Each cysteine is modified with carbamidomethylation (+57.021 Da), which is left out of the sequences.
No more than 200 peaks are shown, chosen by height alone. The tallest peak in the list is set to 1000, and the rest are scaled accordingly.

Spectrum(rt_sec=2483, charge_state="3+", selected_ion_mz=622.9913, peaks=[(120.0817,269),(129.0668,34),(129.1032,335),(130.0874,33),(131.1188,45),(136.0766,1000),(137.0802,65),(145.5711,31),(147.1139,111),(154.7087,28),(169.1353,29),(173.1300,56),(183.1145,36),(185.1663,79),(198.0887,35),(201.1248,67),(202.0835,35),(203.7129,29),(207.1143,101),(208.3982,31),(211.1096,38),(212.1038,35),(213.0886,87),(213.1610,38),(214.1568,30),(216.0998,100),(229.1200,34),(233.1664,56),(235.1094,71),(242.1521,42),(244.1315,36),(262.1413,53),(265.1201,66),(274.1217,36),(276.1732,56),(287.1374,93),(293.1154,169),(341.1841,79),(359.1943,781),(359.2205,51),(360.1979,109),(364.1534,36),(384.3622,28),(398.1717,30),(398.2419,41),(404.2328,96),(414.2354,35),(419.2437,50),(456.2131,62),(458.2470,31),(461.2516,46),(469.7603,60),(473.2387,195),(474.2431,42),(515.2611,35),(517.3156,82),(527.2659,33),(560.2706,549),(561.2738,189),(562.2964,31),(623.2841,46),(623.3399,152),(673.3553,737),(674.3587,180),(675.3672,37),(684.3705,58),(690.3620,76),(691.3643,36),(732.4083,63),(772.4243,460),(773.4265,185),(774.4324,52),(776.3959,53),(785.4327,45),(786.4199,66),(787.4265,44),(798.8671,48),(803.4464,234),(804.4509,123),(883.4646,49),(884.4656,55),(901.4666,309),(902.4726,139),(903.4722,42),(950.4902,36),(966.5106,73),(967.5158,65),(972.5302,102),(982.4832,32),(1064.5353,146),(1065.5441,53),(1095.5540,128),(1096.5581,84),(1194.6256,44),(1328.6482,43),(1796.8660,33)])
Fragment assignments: y1 at 147.11, y2 at 262.14, y3 at 359.19, y4 at 473.24, y5 at 560.27, y6 at 673.36, y7 at 772.42, y8 at 901.47, y9 at 1064.54, b2 at 276.17, b3 at 404.23, b4 at 517.32, b6 at 732.41, b7 at 803.45, b8 at 966.51, b9 at 1095.55, b10 at 1194.63, y1-18 at 129.10, y1-17 at 130.09, y2-18 at 244.13, y3-18 at 341.18, y4-17 at 456.21, y8-18 at 883.46, b7-18 at 785.43, b7-17 at 786.42, IS-28 internal at 173.13, IS-18 internal at 183.11, VL-28 internal at 185.17, SQ-18 internal at 198.09, IS internal at 201.12, SN internal at 202.08, AY-28 internal at 207.11, EV-18 internal at 211.11, NP internal at 212.10, PD internal at 213.09, VL internal at 213.16, QI-28 internal at 214.16, SQ internal at 216.10, EV internal at 229.12, AY internal at 235.11, QI internal at 242.15, YE-28 internal at 265.12, SQA internal at 287.14, YE internal at 293.12, AYE internal at 364.15, VLSN internal at 414.24, immonium F at 120.08, immonium Y at 136.08, immonium Y M+1 at 137.08, y3 M+1 at 360.20, y4 M+1 at 474.24, y5 M+1 at 561.27, y6 M+1 at 674.36, y6 M+2 at 675.37, y7 M+1 at 773.43, y7 M+2 at 774.43, b7-17 M+1 at 787.43, b7 M+1 at 804.45, y8-18 M+1 at 884.47, y8 M+1 at 902.47, y8 M+2 at 903.47, b8 M+1 at 967.52, y9 M+1 at 1065.54, b9 M+1 at 1096.56
Interpretation: FKQISQAYEVLSNPDK, 0.99
PTMs: none | Mass error: -0.1 ppm | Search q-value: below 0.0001

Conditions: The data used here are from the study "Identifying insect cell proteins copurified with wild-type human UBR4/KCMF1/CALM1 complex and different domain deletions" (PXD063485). Sample origin: Trichoplusia ni. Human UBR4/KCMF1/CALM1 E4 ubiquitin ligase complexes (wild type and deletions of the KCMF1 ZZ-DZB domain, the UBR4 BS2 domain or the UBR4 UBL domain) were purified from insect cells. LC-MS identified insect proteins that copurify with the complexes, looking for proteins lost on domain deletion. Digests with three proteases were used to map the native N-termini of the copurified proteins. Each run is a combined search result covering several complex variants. Experimental condition: strain: High Five cells; material: purified recombinant human UBR4/KCMF1/CALM1 complex with copurified insect proteins; extract: HisTrap affinity and size-exclusion purification. Protease for the digest: trypsin. Spectra from Orbitrap Exploris 480, fragmentation method HCD.